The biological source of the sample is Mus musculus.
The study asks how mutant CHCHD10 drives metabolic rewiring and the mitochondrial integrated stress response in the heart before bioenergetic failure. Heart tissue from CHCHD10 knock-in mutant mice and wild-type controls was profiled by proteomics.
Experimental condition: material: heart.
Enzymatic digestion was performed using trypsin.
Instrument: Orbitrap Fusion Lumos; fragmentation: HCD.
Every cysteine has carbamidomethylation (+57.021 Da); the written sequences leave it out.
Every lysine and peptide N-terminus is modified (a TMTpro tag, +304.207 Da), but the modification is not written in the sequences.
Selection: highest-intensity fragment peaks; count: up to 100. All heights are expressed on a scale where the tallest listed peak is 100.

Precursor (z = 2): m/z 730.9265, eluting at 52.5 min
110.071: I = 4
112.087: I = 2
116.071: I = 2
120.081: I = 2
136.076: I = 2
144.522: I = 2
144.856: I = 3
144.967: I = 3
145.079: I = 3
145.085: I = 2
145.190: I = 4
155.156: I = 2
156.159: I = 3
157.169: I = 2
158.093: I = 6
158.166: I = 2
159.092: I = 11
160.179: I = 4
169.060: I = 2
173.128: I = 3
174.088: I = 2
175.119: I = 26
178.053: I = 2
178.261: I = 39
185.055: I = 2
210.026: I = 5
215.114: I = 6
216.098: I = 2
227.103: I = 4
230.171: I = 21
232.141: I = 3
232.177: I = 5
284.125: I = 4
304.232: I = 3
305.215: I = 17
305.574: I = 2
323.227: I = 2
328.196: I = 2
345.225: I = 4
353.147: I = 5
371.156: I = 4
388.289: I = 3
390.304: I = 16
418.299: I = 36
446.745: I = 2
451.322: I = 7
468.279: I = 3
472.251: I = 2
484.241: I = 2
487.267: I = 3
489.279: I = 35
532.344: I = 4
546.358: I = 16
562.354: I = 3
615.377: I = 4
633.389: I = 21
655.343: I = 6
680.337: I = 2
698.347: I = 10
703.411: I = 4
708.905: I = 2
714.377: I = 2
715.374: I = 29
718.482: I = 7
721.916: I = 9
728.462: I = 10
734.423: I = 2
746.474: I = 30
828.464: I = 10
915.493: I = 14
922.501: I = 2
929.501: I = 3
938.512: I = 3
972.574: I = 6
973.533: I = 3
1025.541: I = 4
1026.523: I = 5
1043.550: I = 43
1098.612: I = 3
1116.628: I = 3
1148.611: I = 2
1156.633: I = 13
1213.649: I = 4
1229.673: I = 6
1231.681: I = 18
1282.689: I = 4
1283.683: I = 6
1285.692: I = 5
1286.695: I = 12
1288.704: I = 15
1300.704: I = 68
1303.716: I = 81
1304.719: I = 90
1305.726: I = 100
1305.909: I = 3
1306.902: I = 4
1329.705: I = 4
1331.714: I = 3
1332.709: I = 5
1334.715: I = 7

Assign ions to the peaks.
y1 +R 175.12 | y2 +G 232.14 | y3 +L 345.23 | y5 +GS 489.28 | y7 +PE 715.37 | y8 +L 828.46 | y9 +S 915.49 | y10 +Q 1043.55 | b1 +L 418.30 | b2 +Q 546.36 | b3 +S 633.39 | b4 +L 746.47 | b6 +PE 972.57 | b8 +GS 1116.63 | y1-NH3 158.09 | y2-NH3 215.11 | y3-NH3 328.20 | y5-NH3 472.25 | y7-NH3 698.35 | y10-H2O 1025.54 | y10-NH3 1026.52 | b3-H2O 615.38 | b4-H2O 728.46 | b8-H2O 1098.61 | a1 390.30 | a4 718.48 | prec-H2O^2 721.92 | int(PEG) 284.13 | int(PEGS) 371.16 | int(PEGSL) 484.24 | imm(R-NH3) 112.09 | intact tag 305.22

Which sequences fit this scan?
LQSLPEGSLGR (0.99)

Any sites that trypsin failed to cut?
No missed sites.